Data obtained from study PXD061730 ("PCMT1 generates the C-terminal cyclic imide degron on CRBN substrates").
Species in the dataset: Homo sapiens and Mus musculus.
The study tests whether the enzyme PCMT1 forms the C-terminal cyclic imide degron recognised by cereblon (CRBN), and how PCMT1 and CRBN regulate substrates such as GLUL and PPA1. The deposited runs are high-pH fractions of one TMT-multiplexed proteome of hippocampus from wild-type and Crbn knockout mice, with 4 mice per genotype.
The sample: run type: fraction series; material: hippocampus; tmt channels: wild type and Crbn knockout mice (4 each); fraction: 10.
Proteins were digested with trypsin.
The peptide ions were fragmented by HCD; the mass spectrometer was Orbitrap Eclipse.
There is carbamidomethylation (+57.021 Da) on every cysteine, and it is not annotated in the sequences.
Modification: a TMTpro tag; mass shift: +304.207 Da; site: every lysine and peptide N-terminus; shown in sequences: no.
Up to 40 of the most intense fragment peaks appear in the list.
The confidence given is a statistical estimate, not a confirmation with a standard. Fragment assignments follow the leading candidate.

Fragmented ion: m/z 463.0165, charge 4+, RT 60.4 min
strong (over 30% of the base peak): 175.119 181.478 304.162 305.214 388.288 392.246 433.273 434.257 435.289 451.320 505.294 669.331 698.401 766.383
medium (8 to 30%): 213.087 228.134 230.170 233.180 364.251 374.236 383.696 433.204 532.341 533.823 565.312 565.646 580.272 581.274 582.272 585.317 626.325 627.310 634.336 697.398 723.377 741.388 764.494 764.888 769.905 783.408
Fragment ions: [(175.119, "y1"), (304.162, "y2"), (305.214, "cleaved tag"), (383.696, "y6-NH3(2+)"), (433.204, "y3"), (434.257, "b1"), (505.294, "b2"), (533.823, "b4(2+)"), (634.336, "b3"), (669.331, "y5-NH3"), (766.383, "y6-NH3"), (783.408, "y6")]
Peptide: EAEKPPREER
Est. probability: 99%
Mass error: +1.0 ppm
Share of listed intensity explained: 39%
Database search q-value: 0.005
Taxon: Mus musculus
Precursor neutral mass: 1848.037 Da
Order not fixed by the main ion series: P5-R7